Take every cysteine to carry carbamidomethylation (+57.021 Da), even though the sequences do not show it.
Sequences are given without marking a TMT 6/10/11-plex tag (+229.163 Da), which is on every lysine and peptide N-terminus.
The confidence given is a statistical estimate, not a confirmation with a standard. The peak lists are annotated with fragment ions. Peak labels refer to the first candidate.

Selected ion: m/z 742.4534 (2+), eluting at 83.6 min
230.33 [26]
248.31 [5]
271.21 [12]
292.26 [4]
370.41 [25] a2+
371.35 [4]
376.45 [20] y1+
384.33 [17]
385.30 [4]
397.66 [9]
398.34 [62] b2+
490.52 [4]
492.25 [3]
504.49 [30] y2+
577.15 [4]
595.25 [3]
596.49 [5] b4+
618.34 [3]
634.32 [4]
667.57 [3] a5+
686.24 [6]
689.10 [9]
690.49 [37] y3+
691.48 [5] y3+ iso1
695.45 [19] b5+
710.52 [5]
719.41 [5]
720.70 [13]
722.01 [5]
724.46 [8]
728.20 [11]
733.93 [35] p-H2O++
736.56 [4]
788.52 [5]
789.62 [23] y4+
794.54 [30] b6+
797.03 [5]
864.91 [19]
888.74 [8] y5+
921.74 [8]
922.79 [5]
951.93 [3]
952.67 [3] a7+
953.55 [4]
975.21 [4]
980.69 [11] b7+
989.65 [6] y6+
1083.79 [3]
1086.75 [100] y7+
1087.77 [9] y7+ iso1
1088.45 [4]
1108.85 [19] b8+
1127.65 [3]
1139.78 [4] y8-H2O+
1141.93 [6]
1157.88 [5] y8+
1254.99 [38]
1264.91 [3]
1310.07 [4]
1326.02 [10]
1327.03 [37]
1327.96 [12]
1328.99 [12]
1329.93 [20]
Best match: PAPTVVWQK (confidence 0.99)
PTMs: only the fixed ones; Theoretical neutral mass: 1482.8964 Da; Bonds covered: 8 of 8; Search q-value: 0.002; Neutral mass: 1482.892 Da; Termini: one end was not made by the enzyme; Order not fixed by the main ion series: none

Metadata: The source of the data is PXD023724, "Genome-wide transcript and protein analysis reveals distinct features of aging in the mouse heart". The origin of the sample is Mus musculus. Conditions of this sample: strain: Diversity Outbred; material: heart; mixed in run: 10 mice of ages 6, 12 and 18 months, both sexes. Protein digestion was performed with trypsin. Note that the data were acquired on Orbitrap Fusion with CID fragmentation. The fragment scans are low resolution (about ±0.5 m/z).